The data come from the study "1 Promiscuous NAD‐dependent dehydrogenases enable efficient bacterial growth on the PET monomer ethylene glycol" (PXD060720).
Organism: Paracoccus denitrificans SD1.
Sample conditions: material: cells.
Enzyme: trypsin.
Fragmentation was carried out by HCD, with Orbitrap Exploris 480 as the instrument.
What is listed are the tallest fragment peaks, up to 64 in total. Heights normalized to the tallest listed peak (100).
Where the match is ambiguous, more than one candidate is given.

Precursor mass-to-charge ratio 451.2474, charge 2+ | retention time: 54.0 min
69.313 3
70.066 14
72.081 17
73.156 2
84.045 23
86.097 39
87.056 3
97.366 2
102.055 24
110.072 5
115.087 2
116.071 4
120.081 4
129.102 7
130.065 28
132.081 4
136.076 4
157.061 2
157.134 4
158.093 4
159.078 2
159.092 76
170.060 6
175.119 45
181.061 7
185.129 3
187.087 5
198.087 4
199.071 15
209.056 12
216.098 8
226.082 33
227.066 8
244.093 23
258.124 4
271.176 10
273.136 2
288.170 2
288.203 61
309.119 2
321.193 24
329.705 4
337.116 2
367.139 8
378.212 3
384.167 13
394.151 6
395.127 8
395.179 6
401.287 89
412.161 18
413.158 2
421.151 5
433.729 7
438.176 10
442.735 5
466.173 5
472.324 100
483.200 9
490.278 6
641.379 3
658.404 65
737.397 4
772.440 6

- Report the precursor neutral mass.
  900.480 Da, which is the difference m/z − 1.00728 multiplied by 2.

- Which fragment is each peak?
  imm(E-H2O) (84.045); imm(L/I) (86.097); imm(N) (87.056); a1 (102.055); int. AI-CO (157.134); y1-NH3 (158.093); imm(W) (159.092); y1 (175.119); int. AI (185.129); a2 (216.098); b2-H2O (226.082); b2-NH3 (227.066); b2 (244.093); int. WA (258.124); y2-NH3 (271.176); y2 (288.203); y5-NH3²⁺ (321.193); y5²⁺ (329.705); y6-NH3²⁺ (378.212); y3 (401.287); b3-H2O (412.161); parent-NH3²⁺ (442.735); y4 (472.324); b4-H2O (483.200); y5-NH3 (641.379); y5 (658.404); y6 (772.440)

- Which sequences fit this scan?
  ENWAILR
Posterior probability: 99%
Alternatives: none close